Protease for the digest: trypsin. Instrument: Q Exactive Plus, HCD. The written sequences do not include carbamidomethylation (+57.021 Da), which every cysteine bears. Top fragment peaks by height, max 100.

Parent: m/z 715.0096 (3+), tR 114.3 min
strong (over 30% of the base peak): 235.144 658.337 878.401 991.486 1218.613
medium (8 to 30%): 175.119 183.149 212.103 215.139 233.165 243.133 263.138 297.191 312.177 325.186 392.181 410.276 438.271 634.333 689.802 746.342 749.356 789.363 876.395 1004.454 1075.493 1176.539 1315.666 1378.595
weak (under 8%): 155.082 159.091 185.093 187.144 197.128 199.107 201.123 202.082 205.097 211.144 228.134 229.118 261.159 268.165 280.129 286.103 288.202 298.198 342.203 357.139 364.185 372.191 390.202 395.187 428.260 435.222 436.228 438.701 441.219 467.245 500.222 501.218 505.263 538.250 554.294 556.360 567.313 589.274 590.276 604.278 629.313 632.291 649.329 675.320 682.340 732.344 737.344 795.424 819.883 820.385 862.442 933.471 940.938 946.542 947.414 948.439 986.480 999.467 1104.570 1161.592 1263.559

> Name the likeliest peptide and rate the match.
YVELFLN[+0.9840]STAGASGGAYEHR [near certain]

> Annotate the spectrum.
235.144 (a2), 876.395 (y8), 1004.454 (y10), 263.138 (b2), 392.181 (b3), 789.363 (y7), 1378.595 (y14), 175.119 (y1), 689.802 (y14^2), 1075.493 (y11), 746.342 (y15^2), 1176.539 (y12), 312.177 (y2), 390.202 (int ELF), 632.291 (y13^2), 820.385 (y16^2 M+1), 819.883 (y16^2), 732.344 (y6), 1263.559 (y13), 604.278 (y4), 505.263 (b4), 862.442 (b7-H2O), 438.701 (y8^2), 441.219 (y3), 675.320 (y5), 372.191 (int ELF-H2O), 342.203 (int VEL), 538.250 (y11^2), 940.938 (y18^2), 395.187 (y7^2), 737.344 (y15-H2O^2), 202.082 (int SGG), 364.185 (a3)

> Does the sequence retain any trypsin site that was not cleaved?
Count: 0.

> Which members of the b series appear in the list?
b2, b3 and b4.

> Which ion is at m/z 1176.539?
It is y12 at m/z 1176.539: the last 12 residues (TAGASGGAYEHR), charge 1+.

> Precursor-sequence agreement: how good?
The m/z should be 715.0079 in theory, so the error is +2.4 ppm.